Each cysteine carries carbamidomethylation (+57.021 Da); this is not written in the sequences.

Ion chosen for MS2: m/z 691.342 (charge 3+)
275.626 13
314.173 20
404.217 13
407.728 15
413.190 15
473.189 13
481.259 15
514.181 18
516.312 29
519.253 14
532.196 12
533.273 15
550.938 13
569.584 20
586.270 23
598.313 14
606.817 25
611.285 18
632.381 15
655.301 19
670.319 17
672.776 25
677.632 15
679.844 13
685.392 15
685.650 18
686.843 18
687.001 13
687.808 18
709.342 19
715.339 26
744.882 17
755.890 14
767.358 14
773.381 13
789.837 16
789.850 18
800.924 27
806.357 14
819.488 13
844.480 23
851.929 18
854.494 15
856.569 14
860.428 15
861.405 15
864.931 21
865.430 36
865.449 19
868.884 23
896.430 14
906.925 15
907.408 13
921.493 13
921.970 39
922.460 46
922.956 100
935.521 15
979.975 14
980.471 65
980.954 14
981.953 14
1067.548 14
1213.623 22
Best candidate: IDDELQFHGCELVILDR - high, 99%
Modified residues: only the fixed ones
Bonds covered: 9 of 16
Measured neutral mass: 2071.004 Da
Order not shown by the fragments: H8-E11, L12-V13, I14-R17
Fragment assignments:
y15++ isotope 922.956
y15++ 922.460
y14++ isotope 865.430
y4 516.312
b11++ 672.776
b5 586.270
y14++ 864.931
b7 861.405
y16++ 979.975
b4 473.189
y11++ 679.844

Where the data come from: The sample under study is from Adineta vaga. Experimental condition: material: whole animal soluble protein extract. Proteins were subjected to digestion with trypsin. The instrument used was timsTOF Pro.